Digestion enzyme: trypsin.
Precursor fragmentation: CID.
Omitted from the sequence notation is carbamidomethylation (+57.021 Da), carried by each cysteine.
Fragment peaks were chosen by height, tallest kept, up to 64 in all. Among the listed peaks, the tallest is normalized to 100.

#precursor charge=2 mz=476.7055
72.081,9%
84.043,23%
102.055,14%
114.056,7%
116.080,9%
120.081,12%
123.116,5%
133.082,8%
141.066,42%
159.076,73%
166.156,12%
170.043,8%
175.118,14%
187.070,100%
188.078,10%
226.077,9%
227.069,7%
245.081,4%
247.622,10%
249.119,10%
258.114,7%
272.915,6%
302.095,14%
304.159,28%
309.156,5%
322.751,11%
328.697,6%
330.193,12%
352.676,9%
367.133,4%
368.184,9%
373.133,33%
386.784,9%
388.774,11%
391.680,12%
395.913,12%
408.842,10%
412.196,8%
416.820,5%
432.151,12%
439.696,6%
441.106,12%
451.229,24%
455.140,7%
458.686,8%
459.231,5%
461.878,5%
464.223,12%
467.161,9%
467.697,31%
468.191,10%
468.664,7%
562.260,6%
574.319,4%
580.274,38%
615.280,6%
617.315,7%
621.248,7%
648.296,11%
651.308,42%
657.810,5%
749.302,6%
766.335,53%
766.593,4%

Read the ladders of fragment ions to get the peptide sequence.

Given a precursor m/z of 476.7055 and a charge of 2+, the neutral mass equals 951.396 Da.

y fragments, read from the C-terminus, starting with one water and one proton (19.018):
y1 175.118: +156.100 = R
y2 304.159: +129.041 = E
y3 451.229: +147.070 = F
y4 580.274: +129.045 = E
y5 651.308: +71.034 = A
y6 766.335: +115.027 = D
Interval from the last y ion to the full peptide (MH+): 186.07 = tentatively W, or A + D, or E + G, order unknown

b series read N-terminus first; origin at a proton (1.007):
b 187.070: +186.063 = tentatively W, or A + D, or E + G, order unknown
b 302.095: +115.025 = D
b 373.133: +71.038 = A

That gives [186.063]DAEFER; these steps do not settle the rest.

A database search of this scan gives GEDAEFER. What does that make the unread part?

- GE: calculated 186.064, observed 186.063
Calculated mass 951.393 Da; observed 951.396 Da.

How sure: confident, 99%
Interpreted peaks: b2 187.070 | a2 159.076 | y6 766.335 | y5 651.308 | y4 580.274 | b4 373.133 | parent-H2O(2+) 467.697 | y2 304.159 | y3 451.229 | imm(E-H2O) 84.043 | imm(E) 102.055 | b3 302.095 | y1 175.118 | imm(F) 120.081 | parent-NH3(2+) 468.191 | y4-H2O 562.260 | y6-NH3 749.302